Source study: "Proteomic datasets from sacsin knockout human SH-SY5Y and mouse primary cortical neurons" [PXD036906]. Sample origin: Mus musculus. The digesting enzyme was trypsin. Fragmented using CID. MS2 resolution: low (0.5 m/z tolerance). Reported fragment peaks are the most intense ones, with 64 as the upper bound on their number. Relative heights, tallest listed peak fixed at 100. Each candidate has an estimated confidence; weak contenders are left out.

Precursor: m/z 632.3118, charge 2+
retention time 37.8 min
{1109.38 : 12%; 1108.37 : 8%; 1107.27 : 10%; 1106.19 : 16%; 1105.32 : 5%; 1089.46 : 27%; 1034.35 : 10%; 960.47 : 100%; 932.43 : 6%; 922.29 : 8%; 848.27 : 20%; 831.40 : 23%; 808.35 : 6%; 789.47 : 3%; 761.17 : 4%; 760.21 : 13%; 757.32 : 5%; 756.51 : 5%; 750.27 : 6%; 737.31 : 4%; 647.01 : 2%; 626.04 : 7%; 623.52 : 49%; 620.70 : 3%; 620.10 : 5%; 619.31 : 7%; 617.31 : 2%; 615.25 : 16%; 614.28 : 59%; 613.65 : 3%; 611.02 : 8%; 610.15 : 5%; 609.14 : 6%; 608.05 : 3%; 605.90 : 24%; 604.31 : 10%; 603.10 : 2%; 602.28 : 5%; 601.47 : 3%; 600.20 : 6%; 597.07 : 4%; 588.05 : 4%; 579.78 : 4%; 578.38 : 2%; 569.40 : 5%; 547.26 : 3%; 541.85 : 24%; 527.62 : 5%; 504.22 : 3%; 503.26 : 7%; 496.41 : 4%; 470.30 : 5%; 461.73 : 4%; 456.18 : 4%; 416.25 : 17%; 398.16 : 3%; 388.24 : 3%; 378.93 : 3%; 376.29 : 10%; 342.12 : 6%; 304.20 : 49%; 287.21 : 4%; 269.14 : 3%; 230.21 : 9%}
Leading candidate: [TMT6plex]-WSEQAEER
Match probability: 98%
Other contenders: none close
Formula: C51[13C]4H83N14[15N]O19 | Mass error: -0.3 ppm | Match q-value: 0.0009 | Protein: Golgin subfamily A member 2 (Golga2, Q921M4) | Species: Mus musculus | Observed mass: 1262.609 Da | Order not shown by the fragments: E3-A5
Assigned peaks:
- 287.21: y(2)-NH3
- 304.20: y(2)
- 388.24: a(1)
- 416.25: b(1)
- 503.26: b(2)
- 604.31: a(3)
- 614.28: b(3)-H2O
- 623.52: precursor-H2O++
- 831.40: b(5)
- 848.27: y(7)
- 932.43: a(6)
- 960.47: b(6)
- 1089.46: b(7)